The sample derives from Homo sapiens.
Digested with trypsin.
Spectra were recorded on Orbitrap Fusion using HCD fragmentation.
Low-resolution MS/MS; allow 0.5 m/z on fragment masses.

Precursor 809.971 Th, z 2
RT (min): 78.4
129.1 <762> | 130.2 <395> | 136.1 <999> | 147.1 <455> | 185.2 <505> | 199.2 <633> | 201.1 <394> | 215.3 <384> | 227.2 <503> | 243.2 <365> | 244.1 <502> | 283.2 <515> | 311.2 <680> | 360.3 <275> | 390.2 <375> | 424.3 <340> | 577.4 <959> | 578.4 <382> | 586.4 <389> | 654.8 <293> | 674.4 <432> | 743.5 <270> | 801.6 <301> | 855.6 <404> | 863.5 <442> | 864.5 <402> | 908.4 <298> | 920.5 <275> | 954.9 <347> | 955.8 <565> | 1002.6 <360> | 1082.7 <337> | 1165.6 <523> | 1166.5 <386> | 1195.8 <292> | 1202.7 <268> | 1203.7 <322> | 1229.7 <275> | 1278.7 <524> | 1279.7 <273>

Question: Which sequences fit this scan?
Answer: FYLLNIRLPVNEK (firm)

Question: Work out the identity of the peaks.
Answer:
129.1: y1-H2O
136.1: imm(Y)
147.1: y1
283.2: a2
311.2: b2
390.2: y3
424.3: b3
586.4: y5
654.8: y11 2+
855.6: y7
920.5: b7
1082.7: y9
1195.8: y10
1229.7: b10

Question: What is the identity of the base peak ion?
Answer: The ion observed at m/z 136.1 is imm(Y). It represents the immonium ion of tyrosine.

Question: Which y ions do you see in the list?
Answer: y1, y3, y5, y7, y9, y10 and y11.

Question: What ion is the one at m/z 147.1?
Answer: The identity of the m/z 147.1 peak is y1: the last residue (K), charge 1+.

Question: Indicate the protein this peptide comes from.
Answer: Protein wntless homolog (WLS, Q5T9L3), residues 194 to 206.